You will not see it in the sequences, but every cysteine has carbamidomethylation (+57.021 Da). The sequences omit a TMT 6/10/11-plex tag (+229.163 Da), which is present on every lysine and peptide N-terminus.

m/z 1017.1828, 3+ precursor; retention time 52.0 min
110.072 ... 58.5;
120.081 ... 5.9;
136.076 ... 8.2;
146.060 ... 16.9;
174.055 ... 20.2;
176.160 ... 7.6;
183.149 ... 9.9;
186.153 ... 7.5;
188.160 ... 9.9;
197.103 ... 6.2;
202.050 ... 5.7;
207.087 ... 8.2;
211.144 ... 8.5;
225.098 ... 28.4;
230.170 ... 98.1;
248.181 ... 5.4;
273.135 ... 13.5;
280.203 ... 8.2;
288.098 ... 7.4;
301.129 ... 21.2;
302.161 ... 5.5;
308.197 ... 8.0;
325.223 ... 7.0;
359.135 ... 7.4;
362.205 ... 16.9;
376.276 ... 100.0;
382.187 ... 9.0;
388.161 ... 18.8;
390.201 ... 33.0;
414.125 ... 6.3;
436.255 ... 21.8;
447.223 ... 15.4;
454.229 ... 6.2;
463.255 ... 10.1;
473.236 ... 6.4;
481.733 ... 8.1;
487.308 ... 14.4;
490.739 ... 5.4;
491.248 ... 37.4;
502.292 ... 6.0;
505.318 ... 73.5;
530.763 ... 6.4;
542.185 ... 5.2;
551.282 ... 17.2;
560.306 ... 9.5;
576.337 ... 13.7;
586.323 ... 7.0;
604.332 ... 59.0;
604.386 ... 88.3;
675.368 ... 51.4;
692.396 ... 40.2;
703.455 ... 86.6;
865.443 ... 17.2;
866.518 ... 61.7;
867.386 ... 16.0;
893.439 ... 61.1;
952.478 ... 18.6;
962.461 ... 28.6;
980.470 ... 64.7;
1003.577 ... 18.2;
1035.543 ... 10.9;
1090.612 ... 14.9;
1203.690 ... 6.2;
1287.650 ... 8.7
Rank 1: CTLAW(diox)SPPLQDGGSDISHYVVEK, probability 0.90
Calculated mass: 3048.5268 Da
Precursor error: -0.1 ppm
Matched intensity: 84%
Cleavages seen: 15 of 22
Order not shown by the fragments: P7-L9, Q10-D15
Annotated peaks: 110.072 immonium H | 136.076 immonium Y | 183.149 PL-CO internal | 197.103 SH-CO internal | 207.087 SH-H2O internal | 211.144 PL internal | 225.098 SH internal | 230.170 whole tag | 273.135 HY-CO internal | 301.129 HY internal | 308.197 PPL internal | 362.205 a1 | 376.276 y1 | 388.161 SHY internal | 390.201 b1 | 436.255 PPLQ internal | 454.229 PLQD internal | 463.255 a2 | 473.236 b2-H2O | 487.308 y2-H2O | 491.248 b2 | 502.292 y6(2+) | 505.318 y2 | 551.282 PPLQD internal | 576.337 a3 | 586.323 b3-H2O | 604.332 b3 | 604.386 y3 | 675.368 b4 | 703.455 y4 | 865.443 a5 | 866.518 y5 | 893.439 b5 | 952.478 a6 | 962.461 b6-H2O | 980.470 b6 | 1003.577 y6 | 1035.543 y17(2+) | 1090.612 y7 | 1203.690 y8 | 1287.650 b9

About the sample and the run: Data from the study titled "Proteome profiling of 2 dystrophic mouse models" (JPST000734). The sample derives from Mus musculus. Sample details: strain: C57BL/6 background; material: tibialis anterior muscle; health: mixed: healthy and Duchenne muscular dystrophy models; multiplexed genotypes: wild type, mdx, mdx52 (3 mice each); fraction: IEF fraction 53. Peptides were generated by digestion with trypsin. Instrument: Q Exactive (fragmentation by HCD).